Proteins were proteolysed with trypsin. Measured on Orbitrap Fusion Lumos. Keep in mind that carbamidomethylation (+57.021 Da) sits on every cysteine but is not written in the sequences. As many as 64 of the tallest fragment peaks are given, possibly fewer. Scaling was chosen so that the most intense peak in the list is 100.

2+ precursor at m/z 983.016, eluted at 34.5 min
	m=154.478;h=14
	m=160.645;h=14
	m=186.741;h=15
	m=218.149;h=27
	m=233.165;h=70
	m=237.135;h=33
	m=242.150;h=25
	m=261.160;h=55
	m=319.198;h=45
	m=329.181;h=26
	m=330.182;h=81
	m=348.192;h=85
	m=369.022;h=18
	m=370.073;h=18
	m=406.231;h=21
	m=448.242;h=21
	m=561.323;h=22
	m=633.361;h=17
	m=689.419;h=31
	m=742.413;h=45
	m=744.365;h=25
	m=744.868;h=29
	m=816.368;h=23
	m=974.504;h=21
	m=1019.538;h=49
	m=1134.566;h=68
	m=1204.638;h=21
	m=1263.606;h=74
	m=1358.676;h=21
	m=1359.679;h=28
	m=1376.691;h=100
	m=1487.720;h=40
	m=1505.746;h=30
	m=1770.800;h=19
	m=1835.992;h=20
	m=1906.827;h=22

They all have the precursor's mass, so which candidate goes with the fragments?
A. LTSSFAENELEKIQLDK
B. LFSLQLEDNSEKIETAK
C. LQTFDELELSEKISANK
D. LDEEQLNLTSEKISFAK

B, namely LFSLQLEDNSEKIETAK. b and y ions matched in the spectrum: 0 for A, 11 for B, 2 for C and 1 for D.

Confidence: very high
Marked peaks:
ion	m/z
y2	218.149
a2	233.165
internal LQ	242.150
b2	261.160
y3	319.198
internal SLQ	329.181
b3-H2O	330.182
b3	348.192
y4	448.242
y5	561.323
y6	689.419
y13-NH3(2+)	744.365
y13-NH3(2+) M+1	744.868
precursor-NH3(2+)	974.504
y9	1019.538
y10	1134.566
y11	1263.606
y12-H2O	1358.676
y12-H2O M+1	1359.679
y12	1376.691
y13-NH3	1487.720